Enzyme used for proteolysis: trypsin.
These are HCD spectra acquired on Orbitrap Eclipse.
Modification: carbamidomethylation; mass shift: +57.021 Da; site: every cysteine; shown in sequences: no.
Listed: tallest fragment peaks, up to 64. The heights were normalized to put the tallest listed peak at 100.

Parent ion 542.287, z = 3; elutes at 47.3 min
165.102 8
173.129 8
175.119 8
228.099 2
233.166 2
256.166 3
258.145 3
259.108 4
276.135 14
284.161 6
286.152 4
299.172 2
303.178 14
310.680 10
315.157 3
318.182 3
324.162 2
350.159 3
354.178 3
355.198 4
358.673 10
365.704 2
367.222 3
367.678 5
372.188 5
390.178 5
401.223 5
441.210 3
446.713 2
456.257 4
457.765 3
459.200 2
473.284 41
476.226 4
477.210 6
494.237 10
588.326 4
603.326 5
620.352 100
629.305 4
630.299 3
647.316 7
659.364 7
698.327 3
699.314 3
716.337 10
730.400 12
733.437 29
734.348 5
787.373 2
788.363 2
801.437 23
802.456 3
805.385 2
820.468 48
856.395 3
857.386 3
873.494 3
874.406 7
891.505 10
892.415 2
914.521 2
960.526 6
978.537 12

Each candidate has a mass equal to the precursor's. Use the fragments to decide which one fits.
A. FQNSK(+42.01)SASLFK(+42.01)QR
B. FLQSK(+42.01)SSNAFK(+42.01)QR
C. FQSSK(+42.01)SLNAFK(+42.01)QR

A
Matched ions (b and y): 20 for A, 5 for B and 8 for C.

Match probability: 0.90
Marked peaks:
y4: 620.352
y6: 820.468
y3: 473.284
y5: 733.437
y2: 303.178
b2: 276.135
y8: 978.537
y7: 891.505
y4²⁺: 310.680
b6-H2O²⁺: 358.673
b6-H2O: 716.337
y1: 175.119
b5: 647.316
b8-H2O: 874.406
y8-H2O: 960.526
b4: 477.210
int NSK(+42.01): 372.188
b6: 734.348
b3: 390.178
b6²⁺: 367.678
y4-NH3: 603.326
y2-NH3: 286.152
b5-H2O: 629.305
b2-NH3: 259.108
y3-NH3: 456.257
y6-H2O: 802.456
int FK(+42.01): 318.182
int SK(+42.01): 258.145
int NSK(+42.01)-H2O: 354.178
y5²⁺: 367.222
y7-H2O: 873.494
b5-H2O²⁺: 315.157
b4-H2O: 459.200
b8: 892.415
b7: 805.385
b5²⁺: 324.162
b7-NH3: 788.363
b7-H2O: 787.373
int K(+42.01)Q: 299.172
b8²⁺: 446.713